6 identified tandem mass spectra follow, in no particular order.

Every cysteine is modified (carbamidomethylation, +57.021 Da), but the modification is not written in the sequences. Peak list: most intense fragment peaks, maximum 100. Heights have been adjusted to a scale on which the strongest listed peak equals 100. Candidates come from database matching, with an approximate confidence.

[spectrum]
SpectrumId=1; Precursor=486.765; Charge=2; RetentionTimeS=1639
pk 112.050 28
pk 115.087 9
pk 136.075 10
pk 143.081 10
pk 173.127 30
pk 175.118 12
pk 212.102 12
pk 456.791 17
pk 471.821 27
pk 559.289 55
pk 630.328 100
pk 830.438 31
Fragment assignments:
| m/z | ion |
|---|---|
| 175.118 | y1 |
| 559.289 | y5 |
| 630.328 | y6 |
| 830.438 | y8 |
| 143.081 | b2 |
| 212.102 | b3-H2O |
| 115.087 | a2 |
Best candidate: AASLAANQAR - strong, 90%
Chemical formula: C39H69N15O14
Monoisotopic mass: 971.5148 Da

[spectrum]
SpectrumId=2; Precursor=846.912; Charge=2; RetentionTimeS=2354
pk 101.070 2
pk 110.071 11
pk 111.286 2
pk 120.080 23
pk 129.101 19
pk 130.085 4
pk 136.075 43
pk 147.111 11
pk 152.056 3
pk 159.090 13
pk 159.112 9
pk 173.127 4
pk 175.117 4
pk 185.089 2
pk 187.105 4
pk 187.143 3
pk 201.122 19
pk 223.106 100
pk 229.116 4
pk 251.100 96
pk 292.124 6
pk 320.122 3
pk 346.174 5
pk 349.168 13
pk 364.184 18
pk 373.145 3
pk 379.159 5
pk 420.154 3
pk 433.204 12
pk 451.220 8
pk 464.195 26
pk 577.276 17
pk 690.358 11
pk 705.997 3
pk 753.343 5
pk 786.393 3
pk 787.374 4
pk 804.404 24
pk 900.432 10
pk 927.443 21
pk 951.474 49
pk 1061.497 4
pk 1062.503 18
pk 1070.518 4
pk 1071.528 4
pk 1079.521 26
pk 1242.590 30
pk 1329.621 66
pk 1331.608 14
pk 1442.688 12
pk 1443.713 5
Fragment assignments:
| m/z | ion |
|---|---|
| 147.111 | y1 |
| 349.168 | y3 |
| 464.195 | y4 |
| 577.276 | y5 |
| 690.358 | y6 |
| 804.404 | y7 |
| 951.474 | y8 |
| 1079.521 | y9 |
| 1242.590 | y10 |
| 1329.621 | y11 |
| 1442.688 | y12 |
| 251.100 | b2 |
| 364.184 | b3 |
| 451.220 | b4 |
| 129.101 | y1-H2O |
| 130.085 | y1-NH3 |
| 786.393 | y7-H2O |
| 787.374 | y7-NH3 |
| 1062.503 | y9-NH3 |
| 346.174 | b3-H2O |
| 433.204 | b4-H2O |
| 223.106 | a2 |
| 173.127 | internal IS-CO |
| 201.122 | internal IS |
| 229.116 | internal LD |
| 292.124 | internal YQ |
| 379.159 | internal SYQ |
| 101.070 | imm Q |
| 120.080 | imm F |
| 136.075 | imm Y |
Best candidate: SYISYQFNLLDSDK - very strong, 99%
Chemical formula: C77H113N17O26
Monoisotopic mass: 1691.8043 Da

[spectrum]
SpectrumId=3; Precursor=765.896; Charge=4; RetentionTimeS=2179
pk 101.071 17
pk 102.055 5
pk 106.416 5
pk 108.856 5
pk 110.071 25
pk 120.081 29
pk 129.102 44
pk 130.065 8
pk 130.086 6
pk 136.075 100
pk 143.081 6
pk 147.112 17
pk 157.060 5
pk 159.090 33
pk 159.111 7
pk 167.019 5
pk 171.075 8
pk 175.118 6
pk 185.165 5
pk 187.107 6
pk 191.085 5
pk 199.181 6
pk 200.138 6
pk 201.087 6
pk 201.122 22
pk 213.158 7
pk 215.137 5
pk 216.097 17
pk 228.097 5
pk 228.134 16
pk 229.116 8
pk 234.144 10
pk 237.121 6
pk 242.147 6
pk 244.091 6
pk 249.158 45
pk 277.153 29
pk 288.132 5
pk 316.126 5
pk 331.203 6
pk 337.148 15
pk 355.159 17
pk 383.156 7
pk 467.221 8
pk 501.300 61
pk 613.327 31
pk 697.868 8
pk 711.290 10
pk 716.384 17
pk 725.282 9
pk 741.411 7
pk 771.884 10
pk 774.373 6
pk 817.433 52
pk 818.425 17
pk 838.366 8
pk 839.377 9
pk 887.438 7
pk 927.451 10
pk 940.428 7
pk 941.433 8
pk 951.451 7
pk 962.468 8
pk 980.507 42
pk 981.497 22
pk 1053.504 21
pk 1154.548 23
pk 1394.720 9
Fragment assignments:
| m/z | ion |
|---|---|
| 147.112 | y1 |
| 234.144 | y2 |
| 501.300 | y5 |
| 716.384 | y7 |
| 980.507 | y9 |
| 277.153 | b2 |
| 817.433 | b7 |
| 1394.720 | b12 |
| 697.868 | b12++ |
| 927.451 | b17++ |
| 129.102 | y1-H2O |
| 130.086 | y1-NH3 |
| 242.147 | y5-H2O++ |
| 818.425 | b15-H2O++ |
| 249.158 | a2 |
| 159.111 | internal VS-CO |
| 185.165 | internal IV-CO |
| 187.107 | internal VS |
| 200.138 | internal NL-CO |
| 201.087 | internal AE |
| 201.122 | internal IS |
| 213.158 | internal IV |
| 216.097 | internal SQ |
| 228.134 | internal NL |
| 229.116 | internal VE |
| 244.091 | internal EN |
| 101.071 | imm Q |
| 102.055 | imm E |
| 110.071 | imm H |
| 136.075 | imm Y |
Best candidate: YIVEVVNHNLNVSATAENLYTSQPGISK - strong, 90%
Chemical formula: C135H214N36O45
Monoisotopic mass: 3059.5564 Da

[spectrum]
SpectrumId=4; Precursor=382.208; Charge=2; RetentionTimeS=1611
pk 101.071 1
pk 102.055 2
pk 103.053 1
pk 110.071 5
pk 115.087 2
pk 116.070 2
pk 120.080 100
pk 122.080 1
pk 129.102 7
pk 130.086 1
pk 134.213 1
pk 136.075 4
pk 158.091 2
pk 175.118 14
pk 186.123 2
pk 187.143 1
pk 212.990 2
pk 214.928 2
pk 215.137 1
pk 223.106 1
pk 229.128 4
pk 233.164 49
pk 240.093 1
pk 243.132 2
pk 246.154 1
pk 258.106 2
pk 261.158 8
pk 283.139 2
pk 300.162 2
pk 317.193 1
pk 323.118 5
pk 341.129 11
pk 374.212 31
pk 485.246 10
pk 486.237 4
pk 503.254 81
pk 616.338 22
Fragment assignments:
| m/z | ion |
|---|---|
| 175.118 | y1 |
| 246.154 | y2 |
| 317.193 | y3 |
| 374.212 | y4 |
| 503.254 | y5 |
| 616.338 | y6 |
| 261.158 | b2 |
| 158.091 | y1-NH3 |
| 229.128 | y2-NH3 |
| 300.162 | y3-NH3 |
| 485.246 | y5-H2O |
| 233.164 | a2 |
| 215.137 | internal LE-CO |
| 243.132 | internal LE |
| 258.106 | internal EGA |
| 102.055 | imm E |
| 120.080 | imm F |
Best candidate: FLEGAAR - very strong, 99%
Chemical formula: C34H54N10O10
Monoisotopic mass: 762.4024 Da

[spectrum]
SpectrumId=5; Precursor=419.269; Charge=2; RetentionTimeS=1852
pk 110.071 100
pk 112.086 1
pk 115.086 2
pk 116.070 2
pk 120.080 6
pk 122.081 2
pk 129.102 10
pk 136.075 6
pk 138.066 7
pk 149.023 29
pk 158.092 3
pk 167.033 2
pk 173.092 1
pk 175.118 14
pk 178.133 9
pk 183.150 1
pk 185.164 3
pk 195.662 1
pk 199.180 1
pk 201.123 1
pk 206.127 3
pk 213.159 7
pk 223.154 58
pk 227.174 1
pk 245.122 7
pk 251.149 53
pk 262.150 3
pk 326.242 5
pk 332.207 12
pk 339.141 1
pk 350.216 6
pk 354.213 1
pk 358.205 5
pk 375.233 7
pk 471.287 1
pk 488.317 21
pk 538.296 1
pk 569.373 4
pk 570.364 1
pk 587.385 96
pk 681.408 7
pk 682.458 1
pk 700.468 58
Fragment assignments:
| m/z | ion |
|---|---|
| 175.118 | y1 |
| 262.150 | y2 |
| 375.233 | y3 |
| 488.317 | y4 |
| 587.385 | y5 |
| 700.468 | y6 |
| 251.149 | b2 |
| 350.216 | b3 |
| 332.207 | b6++ |
| 158.092 | y1-NH3 |
| 245.122 | y2-NH3 |
| 358.205 | y3-NH3 |
| 471.287 | y4-NH3 |
| 569.373 | y5-H2O |
| 682.458 | y6-H2O |
| 223.154 | a2 |
| 185.164 | internal LV-CO |
| 199.180 | internal IL-CO |
| 201.123 | internal LS |
| 213.159 | internal LV |
| 227.174 | internal IL |
| 326.242 | internal LVI |
| 110.071 | imm H |
| 112.086 | imm R-NH3 |
Best candidate: HLVILSR - very strong, 99%
Chemical formula: C38H68N12O9
Monoisotopic mass: 836.5232 Da

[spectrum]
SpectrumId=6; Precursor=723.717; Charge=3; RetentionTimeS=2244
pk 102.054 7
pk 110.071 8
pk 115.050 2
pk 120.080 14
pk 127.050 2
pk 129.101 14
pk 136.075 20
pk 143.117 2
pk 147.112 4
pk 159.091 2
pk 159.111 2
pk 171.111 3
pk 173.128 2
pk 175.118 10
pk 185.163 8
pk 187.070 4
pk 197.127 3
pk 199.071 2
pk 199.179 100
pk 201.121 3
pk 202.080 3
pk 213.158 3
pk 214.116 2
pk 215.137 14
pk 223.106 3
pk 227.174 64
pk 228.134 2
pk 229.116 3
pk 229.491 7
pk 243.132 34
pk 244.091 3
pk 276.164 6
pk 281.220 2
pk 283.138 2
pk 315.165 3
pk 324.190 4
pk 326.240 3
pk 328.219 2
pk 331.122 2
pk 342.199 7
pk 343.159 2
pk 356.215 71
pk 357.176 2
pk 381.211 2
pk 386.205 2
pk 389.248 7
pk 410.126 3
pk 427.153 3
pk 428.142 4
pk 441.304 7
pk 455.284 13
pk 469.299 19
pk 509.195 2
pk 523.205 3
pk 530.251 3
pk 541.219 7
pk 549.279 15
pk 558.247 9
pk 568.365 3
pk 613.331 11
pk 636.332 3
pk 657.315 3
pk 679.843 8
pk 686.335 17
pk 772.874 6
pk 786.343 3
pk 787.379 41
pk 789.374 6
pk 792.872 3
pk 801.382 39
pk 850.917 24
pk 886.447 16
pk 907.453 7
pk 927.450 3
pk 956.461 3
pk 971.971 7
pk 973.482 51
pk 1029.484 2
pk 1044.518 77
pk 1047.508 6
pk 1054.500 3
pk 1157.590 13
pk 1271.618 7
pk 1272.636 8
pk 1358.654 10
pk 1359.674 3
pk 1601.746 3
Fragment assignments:
| m/z | ion |
|---|---|
| 175.118 | y1 |
| 276.164 | y2 |
| 389.248 | y3 |
| 549.279 | y4 |
| 686.335 | y5 |
| 787.379 | y6 |
| 886.447 | y7 |
| 973.482 | y8 |
| 1044.518 | y9 |
| 1157.590 | y10 |
| 636.332 | y11++ |
| 679.843 | y12++ |
| 772.874 | y14++ |
| 1601.746 | y15 |
| 801.382 | y15++ |
| 850.917 | y16++ |
| 907.453 | y17++ |
| 971.971 | y18++ |
| 227.174 | b2 |
| 356.215 | b3 |
| 469.299 | b4 |
| 568.365 | b5 |
| 956.461 | y8-NH3 |
| 792.872 | y15-NH3++ |
| 199.179 | a2 |
| 328.219 | a3 |
| 441.304 | a4 |
| 115.050 | internal GG |
| 173.128 | internal VT-CO |
| 185.163 | internal LV-CO |
| 187.070 | internal GE |
| 197.127 | internal LT-H2O |
| 201.121 | internal VT |
| 202.080 | internal SN |
| 213.158 | internal LV |
| 214.116 | internal VGG |
| 215.137 | internal LT |
| 228.134 | internal NI |
| 243.132 | internal IE |
| 244.091 | internal GGE |
| 315.165 | internal SNI |
| 324.190 | internal ELV-H2O |
| 331.122 | internal ESN |
| 342.199 | internal ELV |
| 343.159 | internal VGGE |
| 455.284 | internal IELV |
| 102.054 | imm E |
| 110.071 | imm H |
Best candidate: LIELVGGESNIASVTHCLTR - very strong, 99%
Chemical formula: C92H157N27O31S
Monoisotopic mass: 2168.1260 Da

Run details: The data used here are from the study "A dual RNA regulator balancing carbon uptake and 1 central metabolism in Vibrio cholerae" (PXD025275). Biological source: Vibrio cholerae O1 biovar El Tor str. N16961. Sample conditions: material: cell lysate immunoprecipitate; genotype: wild type with empty vector control; treatment: anti-FLAG pull-down; medium: LB; time: mid-log phase. Digest: trypsin. Instrument used: Q Exactive Plus. Fragmentation used: HCD.